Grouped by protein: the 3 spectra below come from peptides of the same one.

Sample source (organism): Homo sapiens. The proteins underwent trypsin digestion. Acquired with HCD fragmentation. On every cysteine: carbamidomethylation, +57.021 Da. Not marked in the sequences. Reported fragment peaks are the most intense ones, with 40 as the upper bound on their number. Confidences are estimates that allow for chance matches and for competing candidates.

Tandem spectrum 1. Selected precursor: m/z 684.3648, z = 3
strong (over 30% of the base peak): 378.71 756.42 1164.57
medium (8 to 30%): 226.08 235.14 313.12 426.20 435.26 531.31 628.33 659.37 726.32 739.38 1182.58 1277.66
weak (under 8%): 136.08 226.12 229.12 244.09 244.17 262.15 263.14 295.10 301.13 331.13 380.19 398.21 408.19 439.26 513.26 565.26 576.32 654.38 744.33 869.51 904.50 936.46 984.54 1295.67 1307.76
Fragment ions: 244.17 (y2); 531.31 (y4); 659.37 (y5); 756.42 (y6); 378.71 (y6 2+); 869.51 (y7); 435.26 (y7 2+); 984.54 (y8); 1307.76 (y11); 654.38 (y11 2+); 904.50 (y15 2+); 244.09 (b2); 331.13 (b3); 744.33 (b6); 1182.58 (b10); 1295.67 (b11); 226.08 (b2-H2O); 313.12 (b3-H2O); 426.20 (b4-H2O); 726.32 (b6-H2O); 936.46 (b8-H2O); 1164.57 (b10-H2O); 1277.66 (b11-H2O); 226.12 (internal-PQ); 229.12 (internal-LD); 301.13 (internal-YH); 439.26 (internal-PILD); 513.26 (internal-PQMR); 136.08 (Imm-Y)
Candidates, best first:
1. ENSLYHPILDIPQMRPK (confidence 0.99)

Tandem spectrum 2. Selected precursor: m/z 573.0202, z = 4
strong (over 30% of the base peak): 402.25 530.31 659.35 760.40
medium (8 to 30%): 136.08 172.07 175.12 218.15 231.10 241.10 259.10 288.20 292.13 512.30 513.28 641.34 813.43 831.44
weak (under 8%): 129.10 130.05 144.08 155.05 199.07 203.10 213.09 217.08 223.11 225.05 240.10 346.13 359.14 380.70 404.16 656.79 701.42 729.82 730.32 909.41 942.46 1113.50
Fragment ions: 175.12 (y1); 288.20 (y2); 402.25 (y3); 530.31 (y4); 659.35 (y5); 760.40 (y6); 380.70 (y6 2+); 831.44 (y7); 172.07 (b2); 729.82 (b14 2+); 512.30 (y4-H2O); 513.28 (y4-NH3); 641.34 (y5-H2O); 813.43 (y7-H2O); 155.05 (b2-NH3); 241.10 (b3-H2O); 404.16 (b4-H2O); 144.08 (a2); 199.07 (internal-SE-H2O); 203.10 (internal-TE-CO); 213.09 (internal-TE-H2O); 217.08 (internal-SE); 231.10 (internal-TE); 292.13 (internal-YQ); 346.13 (internal-SEE); 136.08 (Imm-Y); 730.32 (b14 2+ isotope)
Candidates, best first:
1. NGSYQGALHNASEEATEQNIR (confidence 0.99)

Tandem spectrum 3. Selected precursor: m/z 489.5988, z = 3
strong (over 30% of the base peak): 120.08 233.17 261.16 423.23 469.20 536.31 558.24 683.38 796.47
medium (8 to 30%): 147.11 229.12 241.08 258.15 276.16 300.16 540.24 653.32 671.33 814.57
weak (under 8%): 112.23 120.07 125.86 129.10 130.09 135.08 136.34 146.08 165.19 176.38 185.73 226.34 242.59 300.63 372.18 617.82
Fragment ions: 147.11 (y1); 276.16 (y2); 423.23 (y3); 536.31 (y4); 683.38 (y5); 796.47 (y6); 372.18 (b3); 558.24 (b5); 671.33 (b6); 129.10 (y1-H2O); 130.09 (y1-NH3); 258.15 (y2-H2O); 241.08 (b2-H2O); 469.20 (b4-H2O); 540.24 (b5-H2O); 653.32 (b6-H2O); 229.12 (internal-LD); 233.17 (internal-LF-CO); 261.16 (internal-LF); 300.16 (internal-LDA); 120.08 (Imm-F)
Candidates, best first:
1. EELDAILFIFEK (confidence 0.99)

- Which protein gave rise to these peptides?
  Ral GTPase-activating protein subunit alpha-1 (RALGAPA1, Q6GYQ0).